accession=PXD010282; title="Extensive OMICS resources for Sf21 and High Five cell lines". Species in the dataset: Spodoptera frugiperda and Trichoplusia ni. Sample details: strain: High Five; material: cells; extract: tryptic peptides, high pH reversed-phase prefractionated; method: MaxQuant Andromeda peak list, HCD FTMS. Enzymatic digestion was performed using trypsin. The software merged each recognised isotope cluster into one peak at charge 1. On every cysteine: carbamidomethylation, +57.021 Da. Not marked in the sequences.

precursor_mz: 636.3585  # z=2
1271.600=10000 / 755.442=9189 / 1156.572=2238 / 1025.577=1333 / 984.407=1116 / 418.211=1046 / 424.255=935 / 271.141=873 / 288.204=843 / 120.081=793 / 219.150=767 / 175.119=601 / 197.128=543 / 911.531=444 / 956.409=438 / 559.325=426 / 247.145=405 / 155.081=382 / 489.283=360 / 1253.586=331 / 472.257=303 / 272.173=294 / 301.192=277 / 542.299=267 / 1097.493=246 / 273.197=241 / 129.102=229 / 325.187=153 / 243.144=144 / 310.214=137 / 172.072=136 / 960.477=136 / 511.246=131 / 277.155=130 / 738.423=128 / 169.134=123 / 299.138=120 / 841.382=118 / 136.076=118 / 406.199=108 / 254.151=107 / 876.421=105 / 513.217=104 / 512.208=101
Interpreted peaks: 120.081 is Imm-F, 169.134 is internal VP-CO, 172.072 is internal NG, 175.119 is y1, 197.128 is internal VP, 219.150 is a2, 247.145 is b2, 254.151 is internal GVP, 271.141 is internal VNG, 418.211 is b4, 542.299 is y5-NH3, 559.325 is y5, 738.423 is y7-NH3, 755.442 is y7, 911.531 is y9, 1025.577 is y10
Proposed peptides:
* FVNGVPVPSISR, 0.99
Monoisotopic mass: 1270.7034 Da; Error: -0.7 ppm; Share of listed intensity explained: 46%; Cleavages seen: 6 of 11; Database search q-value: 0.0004; Residues whose order the peaks leave open: F1-V2, P6-V7, P8-S11